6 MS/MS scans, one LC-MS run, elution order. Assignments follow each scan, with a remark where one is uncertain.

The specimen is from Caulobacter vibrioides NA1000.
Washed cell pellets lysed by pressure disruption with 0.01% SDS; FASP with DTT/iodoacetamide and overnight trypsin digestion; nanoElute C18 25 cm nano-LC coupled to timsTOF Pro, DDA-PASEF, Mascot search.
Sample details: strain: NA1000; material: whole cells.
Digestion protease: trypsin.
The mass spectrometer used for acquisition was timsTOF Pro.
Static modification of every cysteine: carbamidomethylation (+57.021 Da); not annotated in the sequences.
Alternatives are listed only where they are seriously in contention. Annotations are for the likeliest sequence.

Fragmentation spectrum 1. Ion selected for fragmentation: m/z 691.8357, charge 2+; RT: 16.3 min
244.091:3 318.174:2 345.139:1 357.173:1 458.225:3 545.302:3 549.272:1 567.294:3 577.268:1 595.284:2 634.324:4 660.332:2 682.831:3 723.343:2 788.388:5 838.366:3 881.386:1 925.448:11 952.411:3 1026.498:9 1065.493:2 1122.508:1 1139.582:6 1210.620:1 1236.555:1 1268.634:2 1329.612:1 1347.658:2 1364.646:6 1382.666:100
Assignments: y3 +GNK = 318.174 | y5 +NL = 545.302 | y6 +D = 660.332 | y7 +Q = 788.388 | y8 +H = 925.448 | y9 +T = 1026.498 | y10 +I = 1139.582 | y11 +A = 1210.620 | y12++ +G = 634.324 | b3 +DGA = 244.091 | b4 +I = 357.173 | b5 +T = 458.225 | b6 +H = 595.284 | b7 +Q = 723.343 | b8 +D = 838.366 | b9 +N = 952.411 | b10 +L = 1065.493 | b11 +G = 1122.508 | b12 +N = 1236.555 | b6-H2O = 577.268 | precursor-H2O++ = 682.831 | precursor = 1382.666
Best candidate: DGAITHQDNLGNK
Certainty: confident
Close rivals: none

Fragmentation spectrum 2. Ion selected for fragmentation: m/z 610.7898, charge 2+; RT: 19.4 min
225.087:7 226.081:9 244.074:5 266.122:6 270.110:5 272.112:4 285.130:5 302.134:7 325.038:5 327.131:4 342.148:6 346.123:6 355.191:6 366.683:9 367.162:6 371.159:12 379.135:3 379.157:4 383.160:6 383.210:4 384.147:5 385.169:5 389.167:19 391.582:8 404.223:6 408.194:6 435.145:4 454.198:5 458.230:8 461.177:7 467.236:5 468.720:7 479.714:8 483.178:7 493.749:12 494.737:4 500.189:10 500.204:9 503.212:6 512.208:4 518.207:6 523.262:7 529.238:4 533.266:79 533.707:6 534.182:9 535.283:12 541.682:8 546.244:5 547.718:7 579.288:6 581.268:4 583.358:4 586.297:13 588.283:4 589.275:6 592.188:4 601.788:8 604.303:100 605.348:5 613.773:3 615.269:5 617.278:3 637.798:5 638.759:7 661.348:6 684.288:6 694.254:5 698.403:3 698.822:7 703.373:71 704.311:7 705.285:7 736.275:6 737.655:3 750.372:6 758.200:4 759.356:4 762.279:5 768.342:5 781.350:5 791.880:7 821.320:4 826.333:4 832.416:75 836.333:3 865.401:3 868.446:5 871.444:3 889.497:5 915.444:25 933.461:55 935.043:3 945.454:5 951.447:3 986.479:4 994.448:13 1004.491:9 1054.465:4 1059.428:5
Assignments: y3 +QTR = 404.223 | y4 +E = 533.266 | y5 +A = 604.303 | y6 +V = 703.373 | y7 +E = 832.416 | b3 +ETA = 302.134 | b4 +S = 389.167 | b5 +E = 518.207 | b6 +V = 617.278 | y5-H2O = 586.297 | y7-NH3++ = 408.194 | b4-H2O = 371.159 | b5-H2O = 500.204 | precursor-H2O++ = 601.788
Best candidate: ETASEVAEQTR
Certainty: confident
Close rivals: none

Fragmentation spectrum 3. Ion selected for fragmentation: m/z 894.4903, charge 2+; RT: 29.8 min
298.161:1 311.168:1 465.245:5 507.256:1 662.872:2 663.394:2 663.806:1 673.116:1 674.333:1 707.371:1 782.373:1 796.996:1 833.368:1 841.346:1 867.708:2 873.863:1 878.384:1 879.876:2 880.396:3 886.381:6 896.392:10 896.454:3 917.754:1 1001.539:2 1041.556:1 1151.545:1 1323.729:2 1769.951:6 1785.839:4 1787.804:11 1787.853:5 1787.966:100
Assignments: y9 = 1001.539 | y12 +PPK = 1323.729 | b4 = 465.245 | precursor = 1787.966
Best candidate: EVVHPPKPELSLSEAR
Certainty: possible
Close rivals: none

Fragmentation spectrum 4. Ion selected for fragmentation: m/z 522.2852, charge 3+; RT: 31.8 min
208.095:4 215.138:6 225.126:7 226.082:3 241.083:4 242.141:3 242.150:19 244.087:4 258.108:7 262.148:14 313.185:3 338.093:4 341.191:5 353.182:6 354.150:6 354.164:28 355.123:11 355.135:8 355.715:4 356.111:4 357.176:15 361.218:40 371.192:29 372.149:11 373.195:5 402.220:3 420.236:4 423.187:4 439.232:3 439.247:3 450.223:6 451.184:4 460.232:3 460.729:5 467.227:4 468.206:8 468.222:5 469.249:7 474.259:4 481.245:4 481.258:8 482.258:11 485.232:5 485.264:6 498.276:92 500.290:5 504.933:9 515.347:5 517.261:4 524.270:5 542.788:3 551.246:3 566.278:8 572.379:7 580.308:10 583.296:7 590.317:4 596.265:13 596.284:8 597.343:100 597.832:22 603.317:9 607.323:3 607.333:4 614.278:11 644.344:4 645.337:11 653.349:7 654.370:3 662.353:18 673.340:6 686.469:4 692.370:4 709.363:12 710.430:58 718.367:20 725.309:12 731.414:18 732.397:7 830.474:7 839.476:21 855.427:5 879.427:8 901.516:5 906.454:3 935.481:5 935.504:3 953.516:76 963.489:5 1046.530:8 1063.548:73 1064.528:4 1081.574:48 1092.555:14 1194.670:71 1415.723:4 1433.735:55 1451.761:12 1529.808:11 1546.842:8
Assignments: y2 +SR = 262.148 | y3 +V = 361.218 | y4 +H = 498.276 | y5 +V = 597.343 | y6 +L = 710.430 | y6++ = 355.715 | y7 +E = 839.476 | y7++ = 420.236 | y8 +N = 953.516 | y9 +Q = 1081.574 | y10 +L = 1194.670 | y10++ = 597.832 | y11++ +E = 662.353 | y12 +Q = 1451.761 | b2 +LQ = 242.150 | b3 +E = 371.192 | b7 = 855.427 | y4-NH3 = 481.258 | y8-H2O = 935.504 | y9-H2O = 1063.548 | y11-H2O++ = 653.349 | y12-H2O = 1433.735 | b2-NH3 = 225.126 | b3-H2O = 353.182 | b3-NH3 = 354.164 | b6-NH3 = 709.363 | internal-QE = 258.108 | internal-NEL = 357.176 | internal-QNE = 372.149 | internal-ELQN = 485.232
Best candidate: LQELQNELVHVSR
Certainty: confident
Close rivals: none

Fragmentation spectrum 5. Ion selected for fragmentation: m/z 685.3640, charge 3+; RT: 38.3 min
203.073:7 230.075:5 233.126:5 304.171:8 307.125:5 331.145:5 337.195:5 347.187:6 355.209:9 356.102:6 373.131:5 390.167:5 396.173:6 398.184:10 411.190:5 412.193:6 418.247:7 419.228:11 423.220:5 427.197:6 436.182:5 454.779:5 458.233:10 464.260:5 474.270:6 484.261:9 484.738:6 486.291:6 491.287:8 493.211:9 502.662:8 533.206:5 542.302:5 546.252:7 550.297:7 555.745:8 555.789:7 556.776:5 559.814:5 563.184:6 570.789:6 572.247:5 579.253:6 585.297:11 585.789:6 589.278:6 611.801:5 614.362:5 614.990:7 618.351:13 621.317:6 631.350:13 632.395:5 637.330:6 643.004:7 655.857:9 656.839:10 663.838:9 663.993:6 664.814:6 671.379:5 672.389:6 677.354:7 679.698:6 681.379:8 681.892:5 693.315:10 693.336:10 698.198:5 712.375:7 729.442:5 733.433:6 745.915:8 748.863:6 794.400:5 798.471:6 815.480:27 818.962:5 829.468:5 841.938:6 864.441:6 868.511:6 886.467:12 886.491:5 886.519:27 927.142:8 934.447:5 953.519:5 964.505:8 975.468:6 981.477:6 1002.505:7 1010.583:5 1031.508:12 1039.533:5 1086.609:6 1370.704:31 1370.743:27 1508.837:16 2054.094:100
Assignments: y3 +AHK = 355.209 | y5 +YL = 631.350 | y7 +LA = 815.480 | y8 +A = 886.519 | y13++ = 681.379 | y14 +F = 1508.837 | y15++ +K = 818.962 | b5 = 546.252 | b6 +F = 693.315 | b10 = 1031.508 | b14++ = 712.375 | y3-H2O = 337.195 | b12-NH3++ = 611.801 | b16-NH3++ = 841.938 | precursor-NH3+++ = 679.698
Best candidate: SDSQKFPVAAHALAYLAHK
Certainty: probable
Close rivals: none

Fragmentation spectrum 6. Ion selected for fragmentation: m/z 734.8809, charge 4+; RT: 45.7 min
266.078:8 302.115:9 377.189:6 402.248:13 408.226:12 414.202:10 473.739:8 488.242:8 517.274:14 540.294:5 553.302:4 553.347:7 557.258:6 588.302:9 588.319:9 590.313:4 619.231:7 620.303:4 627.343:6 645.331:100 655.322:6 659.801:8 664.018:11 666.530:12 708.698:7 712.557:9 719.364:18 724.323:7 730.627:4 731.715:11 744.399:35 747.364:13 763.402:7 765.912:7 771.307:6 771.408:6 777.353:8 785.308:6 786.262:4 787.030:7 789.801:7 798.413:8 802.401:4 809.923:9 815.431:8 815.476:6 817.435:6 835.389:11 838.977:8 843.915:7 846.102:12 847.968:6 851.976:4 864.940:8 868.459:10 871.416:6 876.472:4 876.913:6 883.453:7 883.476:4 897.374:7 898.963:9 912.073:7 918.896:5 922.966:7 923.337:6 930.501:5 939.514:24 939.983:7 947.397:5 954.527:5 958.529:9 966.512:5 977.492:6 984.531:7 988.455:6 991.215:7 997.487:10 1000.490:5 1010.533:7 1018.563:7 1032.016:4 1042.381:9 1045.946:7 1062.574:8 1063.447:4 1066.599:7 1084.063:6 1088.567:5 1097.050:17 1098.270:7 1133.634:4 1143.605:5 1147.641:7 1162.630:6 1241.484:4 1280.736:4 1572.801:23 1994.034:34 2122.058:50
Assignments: y4 = 402.248 | y5 +D = 517.274 | y6 +A = 588.302 | y7 +G = 645.331 | y8 +V = 744.399 | y9 +A = 815.431 | y9++ = 408.226 | b14++ = 765.912 | b17++ +SFL = 939.514 | b19 +DE = 2122.058 | b20++ +A = 1097.050 | b20+++ = 731.715 | y9-NH3 = 798.413 | b11-NH3 = 1143.605 | b17-H2O++ = 930.501 | b20-NH3++ = 1088.567 | precursor-NH3++++ = 730.627
Best candidate: GPEEGKRPLPVQLESFLDEAVGADVAGR
Certainty: probable
Close rivals: none